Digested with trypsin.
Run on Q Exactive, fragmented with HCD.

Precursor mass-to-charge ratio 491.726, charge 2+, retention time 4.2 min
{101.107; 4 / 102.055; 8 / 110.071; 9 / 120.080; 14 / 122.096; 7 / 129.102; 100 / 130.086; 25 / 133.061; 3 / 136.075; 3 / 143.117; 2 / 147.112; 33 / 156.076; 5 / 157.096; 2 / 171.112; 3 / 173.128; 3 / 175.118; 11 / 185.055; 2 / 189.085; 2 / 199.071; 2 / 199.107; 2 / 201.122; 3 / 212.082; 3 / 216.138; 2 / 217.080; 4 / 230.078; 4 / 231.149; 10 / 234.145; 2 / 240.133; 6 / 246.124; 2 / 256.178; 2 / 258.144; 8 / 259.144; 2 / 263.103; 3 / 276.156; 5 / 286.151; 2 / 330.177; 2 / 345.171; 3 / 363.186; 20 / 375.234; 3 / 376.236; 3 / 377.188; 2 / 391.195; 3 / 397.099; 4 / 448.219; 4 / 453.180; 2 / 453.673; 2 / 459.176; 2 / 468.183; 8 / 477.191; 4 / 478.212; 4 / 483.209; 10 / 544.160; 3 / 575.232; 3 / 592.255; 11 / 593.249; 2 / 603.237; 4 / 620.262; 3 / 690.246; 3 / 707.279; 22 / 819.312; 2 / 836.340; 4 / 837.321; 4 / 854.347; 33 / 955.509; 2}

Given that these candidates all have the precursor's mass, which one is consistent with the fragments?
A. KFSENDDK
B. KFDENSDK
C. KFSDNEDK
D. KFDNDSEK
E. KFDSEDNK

Option D: KFDNDSEK. b and y ions matched to peaks: 5 for A, 6 for B, 5 for C, 10 for D and 6 for E.

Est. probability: 99%
Annotated peaks:
101.107 a1
102.055 immonium E
120.080 immonium F
129.102 y1-H2O
130.086 y1-NH3
147.112 y1
189.085 internal SE-CO
199.071 internal SE-H2O
217.080 internal SE
230.078 internal DN
258.144 y2-H2O
259.144 b2-NH3
263.103 internal FD
276.156 y2
345.171 y3-H2O
363.186 y3
391.195 b3
478.212 y4
483.209 precursor-NH3(2+)
575.232 y5-NH3
592.255 y5
603.237 b5-NH3
620.262 b5
690.246 y6-NH3
707.279 y6
819.312 b7-NH3
836.340 b7
837.321 y7-NH3
854.347 y7